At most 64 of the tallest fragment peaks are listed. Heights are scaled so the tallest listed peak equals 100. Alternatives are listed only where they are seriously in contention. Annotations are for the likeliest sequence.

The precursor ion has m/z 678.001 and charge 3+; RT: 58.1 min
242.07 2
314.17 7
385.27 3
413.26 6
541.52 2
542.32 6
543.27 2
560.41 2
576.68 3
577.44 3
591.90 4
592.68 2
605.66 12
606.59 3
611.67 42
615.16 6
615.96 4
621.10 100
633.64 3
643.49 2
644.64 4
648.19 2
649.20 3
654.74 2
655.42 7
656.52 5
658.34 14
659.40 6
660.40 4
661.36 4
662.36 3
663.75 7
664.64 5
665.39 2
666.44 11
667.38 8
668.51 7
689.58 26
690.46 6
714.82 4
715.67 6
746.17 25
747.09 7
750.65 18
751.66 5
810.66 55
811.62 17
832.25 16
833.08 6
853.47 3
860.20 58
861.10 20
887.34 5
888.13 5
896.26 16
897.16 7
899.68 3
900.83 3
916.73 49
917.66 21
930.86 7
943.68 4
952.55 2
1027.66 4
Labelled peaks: 314.17 = b3, 413.26 = b4, 542.32 = b5, 543.27 = b5 M+1, 611.67 = y15³⁺, 621.10 = b11²⁺, 689.58 = y11²⁺ or b12²⁺, 746.17 = y12²⁺, 810.66 = y13²⁺, 860.20 = y14²⁺, 916.73 = y15²⁺
Shortlist: {"AEIVELPEEMVHDEVHR": "99%"}
PTMs: none
Chemical formula: C87H138N24O30S
Bonds covered: 5 of 16
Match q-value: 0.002
Cleavage: one end was not made by the enzyme

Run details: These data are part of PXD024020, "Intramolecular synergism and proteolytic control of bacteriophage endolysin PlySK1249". Species listed for the study: Streptococcus agalactiae FSL S3-026 and Streptococcus dysgalactiae subsp. equisimilis SK1249. Digestion was done with trypsin. Low-resolution MS/MS; allow 0.5 m/z on fragment masses.